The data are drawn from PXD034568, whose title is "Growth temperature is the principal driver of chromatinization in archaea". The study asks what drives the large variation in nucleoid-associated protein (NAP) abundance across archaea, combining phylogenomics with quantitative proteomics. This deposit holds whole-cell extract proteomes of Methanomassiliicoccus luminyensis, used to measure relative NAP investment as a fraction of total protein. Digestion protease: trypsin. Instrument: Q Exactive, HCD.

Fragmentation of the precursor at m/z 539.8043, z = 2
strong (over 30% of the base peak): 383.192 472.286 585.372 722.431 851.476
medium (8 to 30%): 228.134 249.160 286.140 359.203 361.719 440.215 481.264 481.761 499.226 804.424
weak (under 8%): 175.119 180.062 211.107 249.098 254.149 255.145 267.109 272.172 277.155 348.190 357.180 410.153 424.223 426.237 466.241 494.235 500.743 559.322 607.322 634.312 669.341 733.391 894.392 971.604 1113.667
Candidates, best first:
- VQEHILSPR [near certain, 99%]
Modified residues: none
Elemental formula: C47H79N15O14
Explained intensity: 55%
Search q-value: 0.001
Peaks accounted for: y7 = 851.476, y4 = 472.286, y6 = 722.431, y5 = 585.372, y3 = 359.203, y6^2 = 361.719, y8-17^2 = 481.761, b2 = 228.134, y8-18^2 = 481.264, y2-17 = 255.145, b2-17 = 211.107, y2 = 272.172, b4 = 494.235, int. EH = 267.109, y1 = 175.119, b5 = 607.322, a4 = 466.241, b3 = 357.180, y7^2 = 426.237, int. EH-18 = 249.098